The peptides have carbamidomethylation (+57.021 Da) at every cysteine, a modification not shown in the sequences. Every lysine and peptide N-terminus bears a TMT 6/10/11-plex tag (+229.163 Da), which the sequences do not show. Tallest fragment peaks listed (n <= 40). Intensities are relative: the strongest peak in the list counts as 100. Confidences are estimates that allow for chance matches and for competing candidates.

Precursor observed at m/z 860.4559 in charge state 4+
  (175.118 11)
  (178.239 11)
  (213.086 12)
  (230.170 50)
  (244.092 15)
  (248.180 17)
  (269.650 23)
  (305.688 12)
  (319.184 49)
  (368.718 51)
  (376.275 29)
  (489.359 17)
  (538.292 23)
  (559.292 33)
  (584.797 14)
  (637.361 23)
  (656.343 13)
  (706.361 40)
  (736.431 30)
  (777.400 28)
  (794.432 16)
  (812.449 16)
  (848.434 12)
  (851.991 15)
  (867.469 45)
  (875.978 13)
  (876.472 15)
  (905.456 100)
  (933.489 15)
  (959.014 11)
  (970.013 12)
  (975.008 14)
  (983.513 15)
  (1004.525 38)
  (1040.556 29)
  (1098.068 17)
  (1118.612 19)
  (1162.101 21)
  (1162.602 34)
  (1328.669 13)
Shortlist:
- NHGVVMPDANKENTLN(deam)QLVGAAFGAAGQR 25%
- NHGVVMPDANKEN(deam)TLNQLVGAAFGAAGQR 20%
- NHGVVMPDANKENTLNQLVGAAFGAAGQR selected as M+1 20%
- NHGVVMPDAN(deam)KENTLNQLVGAAFGAAGQR 15%
Precursor neutral mass: 3437.794 Da
Assigned peaks (best match): 175.12 is y1, 213.09 is int PD, 230.17 is cleaved tag, 244.09 is int EN, 269.65 is b3++, 319.18 is b4++, 368.72 is b5++, 538.29 is b3, 559.29 is y6, 637.36 is b4, 706.36 is y7, 736.43 is b5, 777.40 is y8, 848.43 is y9, 867.47 is b6, 905.46 is y10, 975.01 is b14-NH3++, 983.51 is b14++, 1004.53 is y11

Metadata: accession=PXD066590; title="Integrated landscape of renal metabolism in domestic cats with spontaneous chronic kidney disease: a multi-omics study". In terms of species, the sample is from Felis catus. Recorded for this sample: material: kidney cortex. Cleaved with trypsin. Source instrument: Orbitrap Fusion Lumos.